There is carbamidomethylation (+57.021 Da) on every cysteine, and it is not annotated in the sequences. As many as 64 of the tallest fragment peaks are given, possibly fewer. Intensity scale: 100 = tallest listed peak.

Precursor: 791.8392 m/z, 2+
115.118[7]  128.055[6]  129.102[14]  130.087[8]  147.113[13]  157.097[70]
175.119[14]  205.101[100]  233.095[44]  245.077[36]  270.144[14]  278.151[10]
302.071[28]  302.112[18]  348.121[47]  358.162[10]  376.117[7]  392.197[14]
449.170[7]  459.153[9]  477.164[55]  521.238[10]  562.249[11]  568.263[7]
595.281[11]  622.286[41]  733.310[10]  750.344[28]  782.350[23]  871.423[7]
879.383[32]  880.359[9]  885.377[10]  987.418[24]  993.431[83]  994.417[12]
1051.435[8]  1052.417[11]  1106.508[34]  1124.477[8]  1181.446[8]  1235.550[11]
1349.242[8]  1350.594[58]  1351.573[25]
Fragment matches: 147.113 [y1 +K], 278.151 [y2 +M], 392.197 [y3 +N], 521.238 [y4 +E], 622.286 [y5 +T], 750.344 [y6 +Q], 879.383 [y7 +E], 993.431 [y8 +N], 1106.508 [y9 +I], 1235.550 [y10 +E], 1350.594 [y11 +D], 233.095 [b2 +TM], 348.121 [b3 +D], 477.164 [b4 +E], 129.102 [y1-H2O], 130.087 [y1-NH3], 733.310 [y6-NH3], 459.153 [b4-H2O], 205.101 [a2], 449.170 [a4], 245.077 [internal DE], 358.162 [internal DEI], 376.117 [internal MDE]
Possible identities:
1. TMDEINEQTENMK, probability 99%
Mods: none
Mass error: -0.8 ppm
Bonds covered: 11 of 12
Observed mass: 1581.664 Da
Stretches of unproven order: T1-M2

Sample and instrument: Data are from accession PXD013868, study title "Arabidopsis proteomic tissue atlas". Biological source: Arabidopsis thaliana. The digestion used trypsin. Fragmentation: HCD; instrument: Q Exactive HF.